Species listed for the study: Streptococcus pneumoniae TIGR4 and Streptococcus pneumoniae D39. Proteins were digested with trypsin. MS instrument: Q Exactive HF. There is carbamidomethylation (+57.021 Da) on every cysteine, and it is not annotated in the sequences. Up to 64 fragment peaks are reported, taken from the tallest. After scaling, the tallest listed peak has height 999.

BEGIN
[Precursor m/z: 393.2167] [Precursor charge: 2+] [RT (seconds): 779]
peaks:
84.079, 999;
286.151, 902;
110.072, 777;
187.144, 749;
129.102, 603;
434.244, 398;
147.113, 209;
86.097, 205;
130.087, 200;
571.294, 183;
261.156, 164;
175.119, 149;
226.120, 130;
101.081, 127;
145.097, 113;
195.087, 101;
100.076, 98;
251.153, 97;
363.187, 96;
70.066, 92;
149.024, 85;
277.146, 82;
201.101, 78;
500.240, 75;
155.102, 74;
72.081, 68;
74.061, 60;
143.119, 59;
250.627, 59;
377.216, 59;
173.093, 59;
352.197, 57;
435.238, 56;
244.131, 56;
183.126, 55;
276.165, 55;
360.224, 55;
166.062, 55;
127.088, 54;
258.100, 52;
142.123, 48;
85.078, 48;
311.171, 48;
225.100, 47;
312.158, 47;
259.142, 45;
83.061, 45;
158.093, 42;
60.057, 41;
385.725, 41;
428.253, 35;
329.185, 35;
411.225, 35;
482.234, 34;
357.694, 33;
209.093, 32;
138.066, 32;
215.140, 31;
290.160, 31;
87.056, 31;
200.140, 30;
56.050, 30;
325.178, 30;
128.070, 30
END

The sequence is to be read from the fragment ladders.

A precursor at m/z 393.2167 with charge 2+ means a neutral mass of 784.419 Da.

y ions: C-terminus first, starting mass water plus a proton (19.018):
y1 175.119: +156.101 = R
y2 276.165: +101.046 = T
y3 377.216: +101.051 = T
y4 434.244: +57.028 = G
y5 571.294: +137.050 = H
What remains between the final y ion and the whole peptide (MH+)? 214.13 = possibly L/I + T (order not shown)

Beginning at a proton (1.007), read the b ions from the N-terminus:
b2 215.140: +214.133 = possibly L/I + T (order not shown)
b3 352.197: +137.057 = H

From these steps alone: (214.133 Da)HGTTR.

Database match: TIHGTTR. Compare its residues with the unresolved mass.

The gap of 214.133 is TI, calculated 214.132.
Peptide mass: 784.419 Da (calculated).

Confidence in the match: fairly high, 95%
Interpreted peaks: {"y1+": 175.119, "y2+": 276.165, "y3+": 377.216, "y4+": 434.244, "y5+": 571.294, "y5++": 286.151, "b2+": 215.140, "b3+": 352.197, "y1-NH3+": 158.093, "y2-NH3+": 259.142, "y5-H2O++": 277.146, "a1+": 74.061, "a2+": 187.144, "int(HG)": 195.087, "immonium L/I": 86.097, "immonium H": 110.072}